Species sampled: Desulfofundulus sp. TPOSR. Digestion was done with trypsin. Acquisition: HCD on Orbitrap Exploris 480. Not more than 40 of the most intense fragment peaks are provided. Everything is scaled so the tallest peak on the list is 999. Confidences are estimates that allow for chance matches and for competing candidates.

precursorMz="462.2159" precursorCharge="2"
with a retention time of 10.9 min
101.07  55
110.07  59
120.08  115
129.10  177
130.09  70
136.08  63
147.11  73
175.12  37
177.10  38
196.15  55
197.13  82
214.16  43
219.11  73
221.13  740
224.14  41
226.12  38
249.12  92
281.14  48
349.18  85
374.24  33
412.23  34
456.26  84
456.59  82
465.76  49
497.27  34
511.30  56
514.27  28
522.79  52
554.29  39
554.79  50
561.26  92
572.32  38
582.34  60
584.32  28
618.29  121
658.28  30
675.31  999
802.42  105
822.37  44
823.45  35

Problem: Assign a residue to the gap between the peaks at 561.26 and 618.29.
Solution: Gap of 57.03 observed, consistent with residue mass 57.02 for glycine (G).

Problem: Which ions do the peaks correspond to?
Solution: 120.08: imm F, 175.12: y1, 221.13: a2, 249.12: b2, 281.14: y5 2+, 349.18: y3, 561.26: y5, 618.29: y6, 658.28: y7-NH3, 675.31: y7, 822.37: y8

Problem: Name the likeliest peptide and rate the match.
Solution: TFGGPDSSR
Est. probability: 99%
Likely co-fragmented peptide: QLVNKGYAHNIK (3+, m/z 462.26): 147.11: y1, 374.24: y3, 511.30: y4, 582.34: y5, 802.42: y7